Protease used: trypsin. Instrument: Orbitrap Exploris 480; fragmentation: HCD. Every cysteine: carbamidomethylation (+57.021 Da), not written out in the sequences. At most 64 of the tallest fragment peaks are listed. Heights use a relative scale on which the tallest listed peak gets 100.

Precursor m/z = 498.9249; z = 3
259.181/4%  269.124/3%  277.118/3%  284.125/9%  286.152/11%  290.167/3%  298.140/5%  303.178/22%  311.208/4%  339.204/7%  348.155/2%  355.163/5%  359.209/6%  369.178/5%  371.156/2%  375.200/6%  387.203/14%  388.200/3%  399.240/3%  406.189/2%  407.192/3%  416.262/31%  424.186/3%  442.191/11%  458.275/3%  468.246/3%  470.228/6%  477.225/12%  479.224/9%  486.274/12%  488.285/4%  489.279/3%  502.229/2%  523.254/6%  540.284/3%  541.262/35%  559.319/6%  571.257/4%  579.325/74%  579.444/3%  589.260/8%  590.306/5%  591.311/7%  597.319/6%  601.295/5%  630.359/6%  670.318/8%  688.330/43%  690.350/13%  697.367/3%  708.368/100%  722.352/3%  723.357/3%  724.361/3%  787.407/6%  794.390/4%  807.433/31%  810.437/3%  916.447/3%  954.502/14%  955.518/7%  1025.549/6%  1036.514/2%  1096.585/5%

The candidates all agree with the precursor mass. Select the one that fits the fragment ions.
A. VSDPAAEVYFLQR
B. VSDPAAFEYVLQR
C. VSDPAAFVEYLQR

VSDPAAFVEYLQR (C).

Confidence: 0.99
Matched peaks: y2 = 303.178, y3 = 416.262, y4 = 579.325, y4^2 = 290.167, y5 = 708.368, y6 = 807.433, y7 = 954.502, y8 = 1025.549, y9 = 1096.585, y10^2 = 597.319, b5 = 470.228, b6 = 541.262, b7 = 688.330, b8 = 787.407, b9 = 916.447, y2-17 = 286.152, y3-17 = 399.240, y9-17^2 = 540.284, b3-18 = 284.125, b6-18 = 523.254, b7-18 = 670.318, int DPAA = 355.163, int SDPA = 371.156, int PAAF = 387.203, int PAAFV = 486.274